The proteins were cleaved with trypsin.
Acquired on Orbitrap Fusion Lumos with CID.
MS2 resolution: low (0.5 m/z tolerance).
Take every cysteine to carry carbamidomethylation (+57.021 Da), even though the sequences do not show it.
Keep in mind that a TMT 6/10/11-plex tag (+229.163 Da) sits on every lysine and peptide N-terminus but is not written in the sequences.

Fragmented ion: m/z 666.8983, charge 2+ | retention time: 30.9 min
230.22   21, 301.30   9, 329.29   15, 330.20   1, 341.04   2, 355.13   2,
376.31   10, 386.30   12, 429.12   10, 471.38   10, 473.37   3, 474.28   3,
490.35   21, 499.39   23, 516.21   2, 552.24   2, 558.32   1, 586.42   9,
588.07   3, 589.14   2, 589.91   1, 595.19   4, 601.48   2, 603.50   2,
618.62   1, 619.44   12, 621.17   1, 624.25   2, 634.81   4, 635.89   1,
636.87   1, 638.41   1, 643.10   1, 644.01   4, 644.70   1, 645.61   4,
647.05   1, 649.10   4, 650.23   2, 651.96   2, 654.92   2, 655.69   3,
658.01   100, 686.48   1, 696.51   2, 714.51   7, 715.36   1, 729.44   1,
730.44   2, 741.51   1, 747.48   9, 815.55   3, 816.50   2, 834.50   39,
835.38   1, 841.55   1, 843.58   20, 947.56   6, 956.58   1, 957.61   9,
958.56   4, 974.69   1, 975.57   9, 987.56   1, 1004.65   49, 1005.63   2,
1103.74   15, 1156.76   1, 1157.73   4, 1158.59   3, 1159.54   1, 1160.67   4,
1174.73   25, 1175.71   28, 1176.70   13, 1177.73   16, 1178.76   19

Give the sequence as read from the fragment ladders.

The precursor, m/z 666.8983 with charge state 2+, has neutral mass 1331.782 Da.

Starting from water plus a proton (19.018), the y series reads from the C-terminus:
y1 376.31: +357.29 = K(+229.16)
y2 490.35: +114.04 = N
y3 619.44: +129.09 = E
y4 747.48: +128.04 = Q
y5 834.50: +87.02 = S
y6 947.56: +113.06 = L/I
y7 1004.65: +57.09 = G
MH+ minus the last y ion: 328.14 = V with the terminal +229.16

Starting from a proton (1.007), the b series reads from the N-terminus:
b1 329.29: +328.28 = V with the terminal +229.16
b2 386.30: +57.01 = G
b3 499.39: +113.09 = L/I
b4 586.42: +87.03 = S
b5 714.51: +128.09 = Q
b6 843.58: +129.07 = E
b7 957.61: +114.03 = N
(MH+ - H2O) less the final b ion: 357.17 = K(+229.16)

The matched peptide is VGISQENK, calculated mass 1331.781 Da. The masses do not tell L from I, so that choice is not read from the ladders.

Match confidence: 99%
What each peak is:
- 301.30: a1
- 329.29: b1
- 376.31: y1
- 386.30: b2
- 471.38: a3
- 473.37: y2-NH3
- 490.35: y2
- 499.39: b3
- 586.42: b4
- 601.48: y3-H2O
- 619.44: y3
- 658.01: precursor-H2O^2+
- 714.51: b5
- 715.36: b5 isotope
- 730.44: y4-NH3
- 747.48: y4
- 815.55: a6
- 834.50: y5
- 835.38: y5 isotope
- 843.58: b6
- 947.56: y6
- 957.61: b7
- 958.56: b7 isotope
- 1004.65: y7
- 1005.63: y7 isotope